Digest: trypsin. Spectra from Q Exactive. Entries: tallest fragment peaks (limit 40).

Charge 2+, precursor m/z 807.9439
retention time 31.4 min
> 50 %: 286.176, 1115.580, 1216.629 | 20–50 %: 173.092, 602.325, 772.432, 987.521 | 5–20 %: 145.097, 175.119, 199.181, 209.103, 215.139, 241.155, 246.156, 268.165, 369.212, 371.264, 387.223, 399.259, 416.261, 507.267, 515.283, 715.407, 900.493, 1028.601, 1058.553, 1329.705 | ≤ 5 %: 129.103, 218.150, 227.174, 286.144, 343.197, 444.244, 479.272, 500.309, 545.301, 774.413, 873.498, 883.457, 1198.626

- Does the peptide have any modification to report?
  No, there is none to report.

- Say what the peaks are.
  175.119 -> y_1 | 246.156 -> y_2 | 416.261 -> y_4 | 545.301 -> y_5 | 602.325 -> y_6 | 772.432 -> y_8 | 987.521 -> y_10 | 1058.553 -> y_11 | 1115.580 -> y_12 | 1216.629 -> y_13 | 1329.705 -> y_14 | 173.092 -> b_2 | 286.176 -> b_3 | 399.259 -> b_4 | 500.309 -> b_5 | 1198.626 -> y_13-H2O | 268.165 -> b_3-H2O | 883.457 -> b_10-NH3 | 145.097 -> a_2 | 371.264 -> a_4 | 199.181 -> LI-CO internal | 215.139 -> IT internal | 227.174 -> LI internal | 343.197 -> ITGA internal

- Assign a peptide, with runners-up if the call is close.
  1. TALITGASQGIGEGIAR - 0.99

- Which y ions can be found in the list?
  y1, y2, y4, y5, y6, y8, y10, y11, y12, y13 and y14.

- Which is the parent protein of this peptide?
  Oxidoreductase UcpA (ucpA, P0A2D1, Salmonella typhimurium), residues 8 to 24; the same sequence is also encoded elsewhere (other genes: 1).

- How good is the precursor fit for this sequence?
  Computed m/z 807.9441, giving -0.3 ppm error.